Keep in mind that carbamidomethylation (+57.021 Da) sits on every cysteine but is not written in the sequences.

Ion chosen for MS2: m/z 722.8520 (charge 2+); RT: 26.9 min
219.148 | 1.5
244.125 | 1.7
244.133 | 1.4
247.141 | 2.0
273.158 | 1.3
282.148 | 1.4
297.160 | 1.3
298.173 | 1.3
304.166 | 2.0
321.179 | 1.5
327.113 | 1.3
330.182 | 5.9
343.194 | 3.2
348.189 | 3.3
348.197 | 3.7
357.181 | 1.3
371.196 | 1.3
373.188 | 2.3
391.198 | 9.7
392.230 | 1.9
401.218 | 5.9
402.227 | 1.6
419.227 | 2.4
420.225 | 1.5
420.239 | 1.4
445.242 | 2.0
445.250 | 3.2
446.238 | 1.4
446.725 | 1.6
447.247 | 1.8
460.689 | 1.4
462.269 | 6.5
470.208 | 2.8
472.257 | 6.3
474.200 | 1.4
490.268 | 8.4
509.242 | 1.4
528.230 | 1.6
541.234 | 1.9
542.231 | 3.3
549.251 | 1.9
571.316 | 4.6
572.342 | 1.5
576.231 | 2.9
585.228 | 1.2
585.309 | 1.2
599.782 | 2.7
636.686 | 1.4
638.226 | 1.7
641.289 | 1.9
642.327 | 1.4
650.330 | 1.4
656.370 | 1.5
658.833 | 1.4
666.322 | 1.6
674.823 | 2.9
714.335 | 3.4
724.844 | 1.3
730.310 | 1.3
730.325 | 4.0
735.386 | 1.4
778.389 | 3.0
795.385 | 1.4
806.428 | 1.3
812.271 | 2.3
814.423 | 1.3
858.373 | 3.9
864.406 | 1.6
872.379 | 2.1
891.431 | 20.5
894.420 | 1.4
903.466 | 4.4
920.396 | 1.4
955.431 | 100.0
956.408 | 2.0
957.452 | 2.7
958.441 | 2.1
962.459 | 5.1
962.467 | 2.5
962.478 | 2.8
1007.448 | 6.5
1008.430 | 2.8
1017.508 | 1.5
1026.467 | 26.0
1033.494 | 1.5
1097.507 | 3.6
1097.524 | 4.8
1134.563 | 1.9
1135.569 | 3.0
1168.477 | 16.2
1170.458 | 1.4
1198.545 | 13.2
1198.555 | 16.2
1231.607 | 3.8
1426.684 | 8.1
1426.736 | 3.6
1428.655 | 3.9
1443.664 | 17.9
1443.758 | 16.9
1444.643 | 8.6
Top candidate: FVTAAPQM[Oxidation]TYSGR 99%
Theoretical neutral mass: 1443.6816 Da
Mass error: +5.4 ppm
Observed mass: 1443.689 Da
Residues the ladder does not order: F1-V2, M8-R13
Fragment assignments: {"219.148": "a2", "247.141": "b2", "330.182": "b3-H2O", "348.189": "b3", "401.218": "b4-H2O", "419.227": "b4", "462.269": "a5", "472.257": "b5-H2O", "474.200": "int. PQM[Oxidation]T", "490.268": "b5", "549.251": "y10++", "599.782": "y11++", "666.322": "y6-CH4SO", "714.335": "p-NH3++", "730.325": "y6", "858.373": "y7", "891.431": "y8-CH4SO", "955.431": "y8", "962.467": "y9-CH4SO", "1026.467": "y9", "1097.507": "y10", "1198.555": "y11"}

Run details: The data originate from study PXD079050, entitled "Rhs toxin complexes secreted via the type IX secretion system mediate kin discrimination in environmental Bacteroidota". Sample origin: Chryseobacterium nematophagum. Recorded for this sample: material: culture supernatant (secreted proteins); genotype: wild type; time: overnight culture; extract: TCA precipitation. Digestion: trypsin. Which instrument? timsTOF HT.